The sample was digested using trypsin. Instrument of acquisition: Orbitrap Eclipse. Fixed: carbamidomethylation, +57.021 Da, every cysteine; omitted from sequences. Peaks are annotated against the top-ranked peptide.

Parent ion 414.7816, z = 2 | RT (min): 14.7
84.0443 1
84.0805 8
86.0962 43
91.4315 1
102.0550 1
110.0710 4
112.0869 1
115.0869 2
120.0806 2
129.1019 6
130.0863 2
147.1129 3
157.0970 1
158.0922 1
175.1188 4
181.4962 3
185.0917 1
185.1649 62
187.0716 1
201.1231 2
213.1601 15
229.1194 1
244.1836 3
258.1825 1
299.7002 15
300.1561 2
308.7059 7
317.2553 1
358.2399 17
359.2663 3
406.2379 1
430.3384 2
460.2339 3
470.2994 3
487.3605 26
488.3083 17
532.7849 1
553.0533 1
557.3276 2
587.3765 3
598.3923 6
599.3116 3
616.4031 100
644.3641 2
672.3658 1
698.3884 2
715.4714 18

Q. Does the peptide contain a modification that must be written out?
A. Yes, record trimethylation on K6.

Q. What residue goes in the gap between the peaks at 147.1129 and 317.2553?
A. The two peaks differ by 170.1424; this matches lysine (K) with trimethylation, residue mass 170.1419.

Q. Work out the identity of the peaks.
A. 84.04 is imm(E-H2O), 84.08 is imm(K-NH3), 86.10 is imm(L/I), 102.06 is imm(E), 129.10 is y1-H2O, 130.09 is y1-NH3, 147.11 is y1, 185.16 is a2, 187.07 is internal-EG, 201.12 is internal-VE-CO, 213.16 is b2, 229.12 is internal-VE, 244.18 is y4^2+, 299.70 is y5-H2O^2+, 300.16 is internal-EGL, 308.71 is y5^2+, 317.26 is y2, 358.24 is y6^2+, 430.34 is y3, 470.30 is internal-EGLK(me3), 487.36 is y4, 598.39 is y5-H2O, 616.40 is y5, 715.47 is y6

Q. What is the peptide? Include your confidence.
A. LVEGLK(me3)K (prob. 0.90)

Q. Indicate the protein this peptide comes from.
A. Translation elongation factor 2 family protein, putative (TGME49_205470, S8F5K7), residues 614 to 620.

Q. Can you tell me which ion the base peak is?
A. Ion: y5. m/z: 616.4031. Corresponds to the last 5 residues (EGLKK), charge 1+.

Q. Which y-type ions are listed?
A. y1, y2, y3, y4, y5 and y6.